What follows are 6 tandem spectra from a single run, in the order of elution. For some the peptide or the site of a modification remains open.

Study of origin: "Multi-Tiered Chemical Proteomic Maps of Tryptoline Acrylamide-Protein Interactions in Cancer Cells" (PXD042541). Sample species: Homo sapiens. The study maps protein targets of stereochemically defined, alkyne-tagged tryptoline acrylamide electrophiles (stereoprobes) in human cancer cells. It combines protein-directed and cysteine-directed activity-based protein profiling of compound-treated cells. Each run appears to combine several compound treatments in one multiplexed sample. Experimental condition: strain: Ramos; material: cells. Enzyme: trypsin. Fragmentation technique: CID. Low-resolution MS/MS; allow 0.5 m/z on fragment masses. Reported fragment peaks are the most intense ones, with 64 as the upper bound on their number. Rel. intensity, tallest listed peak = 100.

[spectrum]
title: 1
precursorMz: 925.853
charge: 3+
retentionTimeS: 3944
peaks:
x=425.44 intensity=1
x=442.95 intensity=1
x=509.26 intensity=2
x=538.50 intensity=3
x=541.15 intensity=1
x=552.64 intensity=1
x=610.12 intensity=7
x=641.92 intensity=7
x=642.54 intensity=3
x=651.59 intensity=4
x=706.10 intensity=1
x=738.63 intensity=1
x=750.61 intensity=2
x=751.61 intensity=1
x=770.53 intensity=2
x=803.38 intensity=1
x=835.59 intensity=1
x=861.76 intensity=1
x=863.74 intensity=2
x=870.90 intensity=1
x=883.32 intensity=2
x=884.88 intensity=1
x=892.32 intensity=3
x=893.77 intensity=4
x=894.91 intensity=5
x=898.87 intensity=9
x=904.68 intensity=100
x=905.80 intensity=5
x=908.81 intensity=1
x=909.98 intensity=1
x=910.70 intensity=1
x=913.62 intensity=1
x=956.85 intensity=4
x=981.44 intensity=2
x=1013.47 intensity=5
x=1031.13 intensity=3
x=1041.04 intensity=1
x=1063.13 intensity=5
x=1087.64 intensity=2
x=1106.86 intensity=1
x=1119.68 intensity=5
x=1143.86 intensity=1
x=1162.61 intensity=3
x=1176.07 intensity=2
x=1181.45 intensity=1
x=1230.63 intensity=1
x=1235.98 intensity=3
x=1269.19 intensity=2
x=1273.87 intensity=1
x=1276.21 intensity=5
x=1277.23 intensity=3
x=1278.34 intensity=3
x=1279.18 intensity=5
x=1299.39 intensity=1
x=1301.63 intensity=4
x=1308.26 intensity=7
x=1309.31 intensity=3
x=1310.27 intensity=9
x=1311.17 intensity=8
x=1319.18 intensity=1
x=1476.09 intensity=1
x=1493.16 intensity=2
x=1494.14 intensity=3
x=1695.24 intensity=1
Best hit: [+304.2071]-M[+15.9949]K[+304.2071]PVSDQEENELVILHLR at M+1 (moderate, 75%); alternatively [+304.2071]-M[+15.9949]K[+304.2071]PVSDQ[+0.9840]EENELVILHLR (very weak, 20%)
The 1 Da shift has two readings: isotope or deamidation.
Annotated peaks, assuming the first: 538.50 -> y4 | 641.92 -> b6++ | 651.59 -> y5 | 770.53 -> b8++ | 863.74 -> y7 | 892.32 -> b10++ | 956.85 -> b11++

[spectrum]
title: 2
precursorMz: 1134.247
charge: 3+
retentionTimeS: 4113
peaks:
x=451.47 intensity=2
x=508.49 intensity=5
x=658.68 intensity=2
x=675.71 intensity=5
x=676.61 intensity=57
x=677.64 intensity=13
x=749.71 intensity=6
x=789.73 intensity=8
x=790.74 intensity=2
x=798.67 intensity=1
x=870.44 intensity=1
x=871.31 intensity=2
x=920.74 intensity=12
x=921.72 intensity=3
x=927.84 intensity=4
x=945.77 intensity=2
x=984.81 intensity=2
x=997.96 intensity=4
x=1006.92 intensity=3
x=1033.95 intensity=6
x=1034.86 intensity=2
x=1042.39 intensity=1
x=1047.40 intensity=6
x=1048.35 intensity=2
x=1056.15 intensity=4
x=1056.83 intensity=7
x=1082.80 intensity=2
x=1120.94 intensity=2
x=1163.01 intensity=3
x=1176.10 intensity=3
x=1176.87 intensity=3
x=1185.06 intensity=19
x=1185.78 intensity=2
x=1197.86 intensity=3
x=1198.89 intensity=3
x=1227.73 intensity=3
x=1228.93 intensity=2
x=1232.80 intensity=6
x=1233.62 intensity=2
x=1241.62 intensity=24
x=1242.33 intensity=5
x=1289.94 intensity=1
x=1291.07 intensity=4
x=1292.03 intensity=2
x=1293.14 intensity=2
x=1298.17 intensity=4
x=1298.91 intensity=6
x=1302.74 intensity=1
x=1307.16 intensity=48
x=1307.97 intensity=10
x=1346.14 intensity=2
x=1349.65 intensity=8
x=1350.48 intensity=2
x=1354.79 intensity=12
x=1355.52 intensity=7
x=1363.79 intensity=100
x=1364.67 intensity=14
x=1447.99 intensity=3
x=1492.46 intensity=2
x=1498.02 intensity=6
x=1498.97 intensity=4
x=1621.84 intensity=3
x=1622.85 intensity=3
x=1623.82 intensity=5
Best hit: [+304.2071]-GGPPGQFHDNAN[+0.9840]GGQNGTVQEIMIPAGK[+304.2071] (moderate, 75%); alternatively [+304.2071]-GGPPGQFHDN[+0.9840]ANGGQNGTVQEIMIPAGK[+304.2071] (very weak, 10%); alternatively [+304.2071]-GGPPGQFHDNANGGQN[+0.9840]GTVQEIMIPAGK[+304.2071] (very weak, 5%)
Positional isomers that this scan does not fully resolve.
Annotated peaks, assuming the first: 451.47 -> y1 | 508.49 -> y2 | 658.68 -> y4-H2O | 676.61 -> y4 | 677.64 -> y4 13C | 749.71 -> b12++ | 789.73 -> y5 | 790.74 -> y5 13C | 920.74 -> y6 | 921.72 -> y6 13C | 1033.95 -> y7 | 1034.86 -> y7 13C | 1056.15 -> b19++ | 1082.80 -> b8 | 1197.86 -> b9 | 1198.89 -> b9 13C | 1498.02 -> b12 | 1498.97 -> b12 13C

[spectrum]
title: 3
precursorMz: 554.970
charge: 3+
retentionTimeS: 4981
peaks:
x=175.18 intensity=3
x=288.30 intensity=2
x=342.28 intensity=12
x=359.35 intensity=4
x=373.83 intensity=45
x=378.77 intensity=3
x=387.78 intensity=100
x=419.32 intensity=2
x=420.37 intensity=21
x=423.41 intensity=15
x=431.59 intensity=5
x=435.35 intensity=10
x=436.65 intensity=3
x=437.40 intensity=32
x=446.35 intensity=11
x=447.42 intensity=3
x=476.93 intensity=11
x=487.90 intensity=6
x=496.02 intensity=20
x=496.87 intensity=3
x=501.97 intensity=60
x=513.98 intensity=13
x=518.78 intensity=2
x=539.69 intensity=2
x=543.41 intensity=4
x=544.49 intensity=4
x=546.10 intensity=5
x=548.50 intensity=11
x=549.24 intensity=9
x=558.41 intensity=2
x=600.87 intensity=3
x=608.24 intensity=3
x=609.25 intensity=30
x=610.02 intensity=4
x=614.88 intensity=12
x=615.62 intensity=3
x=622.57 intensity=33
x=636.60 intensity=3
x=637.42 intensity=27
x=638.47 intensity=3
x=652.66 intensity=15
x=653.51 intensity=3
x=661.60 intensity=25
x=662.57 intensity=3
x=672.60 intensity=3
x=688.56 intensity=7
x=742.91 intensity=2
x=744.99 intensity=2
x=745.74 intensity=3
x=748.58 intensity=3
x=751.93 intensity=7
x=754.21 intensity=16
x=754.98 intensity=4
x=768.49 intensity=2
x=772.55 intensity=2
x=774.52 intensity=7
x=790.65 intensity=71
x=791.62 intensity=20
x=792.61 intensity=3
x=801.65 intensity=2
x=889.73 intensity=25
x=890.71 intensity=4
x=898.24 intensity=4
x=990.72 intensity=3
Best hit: [+304.2071]-N[+0.9840]GC[+57.0215]HVELLFLR (very strong, 98%)
PTMs: a TMTpro tag on the N-terminus, deamidation on N1 and carbamidomethylation on C3; Calculated mass: 1661.8884 Da; Explained intensity: 64%; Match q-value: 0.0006
Annotated peaks: 175.18 -> y1 | 288.30 -> y2 | 387.78 -> b4++ | 420.37 -> b1 | 435.35 -> y3 | 437.40 -> b5++ | 501.97 -> b6++ | 513.98 -> y8++ | 548.50 -> y4 | 549.24 -> prec-H2O+++ | 558.41 -> b7++ | 614.88 -> b8++ | 622.57 -> y10++ | 637.42 -> b3 | 638.47 -> b3 13C | 661.60 -> y5 | 662.57 -> y5 13C | 688.56 -> b9++ | 744.99 -> b10++ | 774.52 -> b4 | 790.65 -> y6 | 791.62 -> y6 13C | 889.73 -> y7 | 890.71 -> y7 13C

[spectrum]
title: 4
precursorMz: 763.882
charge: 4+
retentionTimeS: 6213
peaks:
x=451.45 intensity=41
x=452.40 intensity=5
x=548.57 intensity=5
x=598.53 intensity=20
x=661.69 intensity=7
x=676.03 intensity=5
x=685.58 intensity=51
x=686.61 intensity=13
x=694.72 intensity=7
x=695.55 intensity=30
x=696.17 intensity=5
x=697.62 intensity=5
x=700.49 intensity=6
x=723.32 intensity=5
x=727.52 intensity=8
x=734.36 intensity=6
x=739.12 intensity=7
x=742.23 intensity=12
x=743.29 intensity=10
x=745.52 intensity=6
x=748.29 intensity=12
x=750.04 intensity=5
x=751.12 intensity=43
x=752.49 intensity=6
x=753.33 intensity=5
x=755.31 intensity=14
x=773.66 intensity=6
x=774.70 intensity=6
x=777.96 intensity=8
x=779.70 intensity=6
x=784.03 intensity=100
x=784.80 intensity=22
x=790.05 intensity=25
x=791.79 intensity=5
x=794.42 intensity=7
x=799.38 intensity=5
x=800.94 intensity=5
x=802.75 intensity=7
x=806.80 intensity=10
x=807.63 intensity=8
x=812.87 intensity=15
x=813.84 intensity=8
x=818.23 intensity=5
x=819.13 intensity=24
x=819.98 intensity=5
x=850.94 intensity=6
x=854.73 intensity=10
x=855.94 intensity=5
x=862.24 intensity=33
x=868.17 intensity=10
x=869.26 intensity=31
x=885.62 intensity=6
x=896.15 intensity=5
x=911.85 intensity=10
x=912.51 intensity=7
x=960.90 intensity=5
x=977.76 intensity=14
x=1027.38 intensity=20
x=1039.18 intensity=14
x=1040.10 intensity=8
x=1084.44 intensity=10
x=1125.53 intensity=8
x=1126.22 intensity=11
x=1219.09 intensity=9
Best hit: [+304.2071]-GSEHLNSYEAEWDMVNTVSFK[+304.2071] at M+1 (moderate, 65%); alternatively [+304.2071]-GSEHLN[+0.9840]SYEAEWDMVNTVSFK[+304.2071] (very weak, 30%)
The 1 Da shift has two readings: isotope or deamidation.
Annotated peaks, assuming the first: 451.45 -> y1 | 452.40 -> y1 13C | 598.53 -> y2 | 685.58 -> y3 | 686.61 -> y3 13C | 854.73 -> b12++ | 885.62 -> y5 | 911.85 -> b13++ | 977.76 -> b14++ | 1027.38 -> b15++ | 1084.44 -> b16++ | 1125.53 -> b17-H2O++

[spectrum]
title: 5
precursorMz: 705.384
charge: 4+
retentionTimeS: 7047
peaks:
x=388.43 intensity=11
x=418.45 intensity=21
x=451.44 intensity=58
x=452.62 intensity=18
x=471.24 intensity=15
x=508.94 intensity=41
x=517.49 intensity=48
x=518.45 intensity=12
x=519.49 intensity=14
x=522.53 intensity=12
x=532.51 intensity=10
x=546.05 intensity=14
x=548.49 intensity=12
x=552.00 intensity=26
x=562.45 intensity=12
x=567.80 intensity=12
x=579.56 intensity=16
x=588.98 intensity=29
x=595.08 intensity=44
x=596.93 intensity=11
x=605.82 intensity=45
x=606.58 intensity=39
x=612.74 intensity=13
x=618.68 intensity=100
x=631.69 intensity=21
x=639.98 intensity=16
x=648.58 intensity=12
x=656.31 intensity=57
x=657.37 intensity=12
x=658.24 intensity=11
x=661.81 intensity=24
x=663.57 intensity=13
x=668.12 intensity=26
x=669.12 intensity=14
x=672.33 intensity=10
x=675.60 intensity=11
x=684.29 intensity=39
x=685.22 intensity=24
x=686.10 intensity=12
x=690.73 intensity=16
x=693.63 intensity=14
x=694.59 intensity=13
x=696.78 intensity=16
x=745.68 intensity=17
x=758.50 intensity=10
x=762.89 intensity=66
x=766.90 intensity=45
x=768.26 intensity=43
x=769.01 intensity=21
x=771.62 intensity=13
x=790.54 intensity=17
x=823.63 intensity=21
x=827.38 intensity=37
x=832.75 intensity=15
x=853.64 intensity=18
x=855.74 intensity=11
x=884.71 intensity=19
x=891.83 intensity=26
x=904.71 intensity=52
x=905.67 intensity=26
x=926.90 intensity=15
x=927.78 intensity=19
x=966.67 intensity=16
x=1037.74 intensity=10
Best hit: [+304.2071]-LVNAC[+47.9847]LAEELPHIHAFEQK[+304.2071] (strong, 85%); alternatively none of these (very weak, 15%)
PTMs: a TMTpro tag on the N-terminus, trioxidation on C5 and a TMTpro tag on K19; Calculated mass: 2817.4980 Da; Explained intensity: 43%; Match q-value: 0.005
Annotated peaks: 418.45 -> b1 | 451.44 -> y1 | 452.62 -> y1 13C | 508.94 -> y10+++ | 517.49 -> b2 | 518.45 -> b2 13C | 579.56 -> y2 | 595.08 -> y12+++ | 618.68 -> y13+++ | 648.58 -> b9++ | 656.31 -> y14+++ | 762.89 -> y10++ | 768.26 -> y17+++ | 827.38 -> y11++ | 853.64 -> b5 | 855.74 -> y4 | 891.83 -> y12++ | 966.67 -> b6 | 1037.74 -> b7

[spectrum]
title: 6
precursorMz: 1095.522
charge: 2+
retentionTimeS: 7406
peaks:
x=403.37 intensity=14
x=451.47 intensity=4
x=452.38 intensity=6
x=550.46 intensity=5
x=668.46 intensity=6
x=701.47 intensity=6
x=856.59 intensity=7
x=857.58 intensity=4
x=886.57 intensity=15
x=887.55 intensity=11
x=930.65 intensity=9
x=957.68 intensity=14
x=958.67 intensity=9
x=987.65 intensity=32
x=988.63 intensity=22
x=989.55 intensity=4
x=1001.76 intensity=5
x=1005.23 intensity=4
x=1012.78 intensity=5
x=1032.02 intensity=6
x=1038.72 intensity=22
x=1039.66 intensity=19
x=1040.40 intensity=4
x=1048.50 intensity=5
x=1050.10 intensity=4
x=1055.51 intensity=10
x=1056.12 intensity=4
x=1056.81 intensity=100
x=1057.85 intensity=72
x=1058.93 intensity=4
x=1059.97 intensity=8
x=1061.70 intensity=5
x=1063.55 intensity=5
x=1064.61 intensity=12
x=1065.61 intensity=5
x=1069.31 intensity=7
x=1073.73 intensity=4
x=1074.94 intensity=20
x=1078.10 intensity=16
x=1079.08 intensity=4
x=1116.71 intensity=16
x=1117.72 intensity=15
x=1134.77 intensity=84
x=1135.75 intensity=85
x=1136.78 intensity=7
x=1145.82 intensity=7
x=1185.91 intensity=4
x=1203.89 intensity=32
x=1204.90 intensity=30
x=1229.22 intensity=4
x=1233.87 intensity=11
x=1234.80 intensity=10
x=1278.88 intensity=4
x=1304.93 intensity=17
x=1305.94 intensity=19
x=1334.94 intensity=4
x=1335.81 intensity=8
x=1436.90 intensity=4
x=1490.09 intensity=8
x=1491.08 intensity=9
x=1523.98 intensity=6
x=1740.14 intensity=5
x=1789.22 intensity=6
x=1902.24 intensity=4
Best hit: [+304.2071]-FSESTTVFTGQC[+47.9847]FIDR (strong, 85%); alternatively none of these (very weak, 15%)
PTMs: a TMTpro tag on the N-terminus and trioxidation on C12; Calculated mass: 2189.0271 Da; Explained intensity: 64%; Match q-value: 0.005
Annotated peaks: 403.37 -> y3 | 452.38 -> b1 | 550.46 -> y4 | 701.47 -> y5 | 856.59 -> b5 | 857.58 -> b5 13C | 886.57 -> y7 | 887.55 -> y7 13C | 957.68 -> b6 | 958.67 -> b6 13C | 987.65 -> y8 | 988.63 -> y8 13C | 1038.72 -> b7-H2O | 1039.66 -> b7-H2O 13C | 1056.81 -> b7 | 1057.85 -> b7 13C | 1116.71 -> y9-H2O | 1134.77 -> y9 | 1185.91 -> b8-H2O | 1203.89 -> b8 | 1204.90 -> b8 13C | 1233.87 -> y10 | 1234.80 -> y10 13C | 1304.93 -> b9 | 1334.94 -> y11 | 1490.09 -> b11 | 1491.08 -> b11 13C